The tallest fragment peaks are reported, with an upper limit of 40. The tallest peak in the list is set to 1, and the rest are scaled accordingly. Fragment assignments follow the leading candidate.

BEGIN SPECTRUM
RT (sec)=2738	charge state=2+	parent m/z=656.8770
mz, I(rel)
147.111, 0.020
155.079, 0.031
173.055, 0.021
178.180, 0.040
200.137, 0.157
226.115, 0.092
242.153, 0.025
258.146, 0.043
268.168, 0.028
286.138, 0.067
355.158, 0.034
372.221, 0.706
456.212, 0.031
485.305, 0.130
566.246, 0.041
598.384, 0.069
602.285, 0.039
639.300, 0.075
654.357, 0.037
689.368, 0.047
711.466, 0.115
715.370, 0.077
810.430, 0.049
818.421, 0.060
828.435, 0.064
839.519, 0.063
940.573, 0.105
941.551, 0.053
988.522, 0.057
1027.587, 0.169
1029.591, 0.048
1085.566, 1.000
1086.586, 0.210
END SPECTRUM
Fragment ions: 147.111 = y1 | 372.221 = y3 | 485.305 = y4 | 598.384 = y5 | 711.466 = y6 | 839.519 = y7 | 940.573 = y8 | 1027.587 = y9 | 173.055 = b2 | 286.138 = b3 | 602.285 = b6 | 715.370 = b7 | 828.435 = b8 | 355.158 = b4-H2O | 456.212 = b5-H2O | 810.430 = b8-H2O | 258.146 = a3 | 226.115 = internal PQ
Likeliest peptide: DGLSTQIIIPQK [99%]
Modified residues: none; Molecular formula: C58H101N15O19; Calculated mass: 1311.7398 Da; Mass error: -0.3 ppm; Bonds covered: 9 of 11; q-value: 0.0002; Source protein: Rab GDP dissociation inhibitor (Gdi, Q24349); Residues: 314-325; Taxon: Drosophila melanogaster; Precursor neutral mass: 1311.739 Da; Order taken from the database: D1-G2, P10-Q11

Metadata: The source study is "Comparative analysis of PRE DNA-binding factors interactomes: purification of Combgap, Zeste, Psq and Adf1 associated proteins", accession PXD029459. Sample organism: Drosophila melanogaster. Sample details: strain: S2 cells; material: nuclear extract; extract: immunoprecipitation eluate. Proteolytic enzyme: trypsin. Instrument | Orbitrap Fusion Lumos.